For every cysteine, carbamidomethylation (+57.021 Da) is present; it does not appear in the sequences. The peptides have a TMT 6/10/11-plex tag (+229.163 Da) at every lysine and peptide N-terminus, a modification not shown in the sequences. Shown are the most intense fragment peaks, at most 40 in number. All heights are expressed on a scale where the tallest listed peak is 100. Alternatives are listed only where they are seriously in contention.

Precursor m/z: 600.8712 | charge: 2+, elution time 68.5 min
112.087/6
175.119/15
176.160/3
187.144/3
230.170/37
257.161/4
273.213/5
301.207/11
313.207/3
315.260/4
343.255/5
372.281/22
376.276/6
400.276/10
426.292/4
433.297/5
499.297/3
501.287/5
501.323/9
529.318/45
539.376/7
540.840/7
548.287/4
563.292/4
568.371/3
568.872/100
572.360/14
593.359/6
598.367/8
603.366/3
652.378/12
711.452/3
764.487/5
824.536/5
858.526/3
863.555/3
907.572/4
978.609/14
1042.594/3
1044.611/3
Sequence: M[Oxidation]ILPGAVVR
Estimated confidence: fairly confident, 90%
Modifications: oxidation on M1 | Molecular formula: C51[13C]4H98N13[15N]O13S | Calculated monoisotopic mass: 1199.7263 Da | Error: +1.3 ppm | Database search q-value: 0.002 | Neutral mass: 1199.728 Da
Fragment ions: 112.087 = immonium R-NH3, 175.119 = y1, 230.170 = intact tag, 257.161 = y2-NH3, 426.292 = b2-CH4SO, 539.376 = b3-CH4SO, 568.872 = precursor-CH4SO++, 598.367 = y6, 711.452 = y7, 764.487 = b6-CH4SO, 824.536 = y8, 863.555 = b7-CH4SO

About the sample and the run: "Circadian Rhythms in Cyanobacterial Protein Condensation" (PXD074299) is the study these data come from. Organism of origin: Synechococcus elongatus PCC 7942 = FACHB-805. Pellet and supernatant proteins chloroform-methanol extracted, trypsin digested, TMT labelled and fractionated; nano C18 Reprosil column, 180 min ACN gradient, Orbitrap Fusion Lumos DDA top20 HCD. Sample conditions: strain: PCC 7942; time: dusk; extract: soluble supernatant fraction. Digestion was done with trypsin. The fragmentation method was HCD, and the measurements were made on Orbitrap Fusion Lumos.